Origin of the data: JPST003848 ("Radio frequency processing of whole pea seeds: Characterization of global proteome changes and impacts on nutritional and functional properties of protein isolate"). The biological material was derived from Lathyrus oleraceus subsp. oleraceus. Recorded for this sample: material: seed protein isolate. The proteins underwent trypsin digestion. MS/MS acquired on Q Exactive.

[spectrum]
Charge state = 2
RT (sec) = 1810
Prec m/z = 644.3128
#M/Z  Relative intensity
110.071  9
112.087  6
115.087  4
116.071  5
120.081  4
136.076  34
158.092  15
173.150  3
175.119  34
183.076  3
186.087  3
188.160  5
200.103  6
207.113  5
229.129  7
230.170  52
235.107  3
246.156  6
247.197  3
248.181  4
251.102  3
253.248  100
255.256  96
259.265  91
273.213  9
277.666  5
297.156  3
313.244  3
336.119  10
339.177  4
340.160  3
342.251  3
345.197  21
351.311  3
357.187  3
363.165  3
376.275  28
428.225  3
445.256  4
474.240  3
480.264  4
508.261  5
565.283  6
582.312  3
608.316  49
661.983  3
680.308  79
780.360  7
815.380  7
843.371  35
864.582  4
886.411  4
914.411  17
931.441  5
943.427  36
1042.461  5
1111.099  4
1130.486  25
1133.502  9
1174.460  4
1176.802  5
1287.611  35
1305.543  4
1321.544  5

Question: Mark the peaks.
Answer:
b4 680.308
cleaved tag 230.170
y5 608.316
y8 943.427
prec 1287.611
b5 843.371
imm. Y 136.076
y1 175.119
b1 345.197
b6 914.411
y1-NH3 158.092
internal-YGN(deam) 336.119
y7 780.360
a5 815.380
y2-NH3 229.129
b3 565.283
y2 246.156
imm. R-NH3 112.087
b2 508.261
b7 1042.461
a2 480.264
a6 886.411
y4 445.256
y4-NH3 428.225
internal-YAQ 363.165
y3-NH3 357.187

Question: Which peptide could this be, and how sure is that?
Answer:
  (tmt)-DYGN(deam)YAQAR - confident

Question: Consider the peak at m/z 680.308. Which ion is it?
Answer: The peak at m/z 680.308 belongs to b4, i.e. the first 4 residues (DYGN), charge 1+.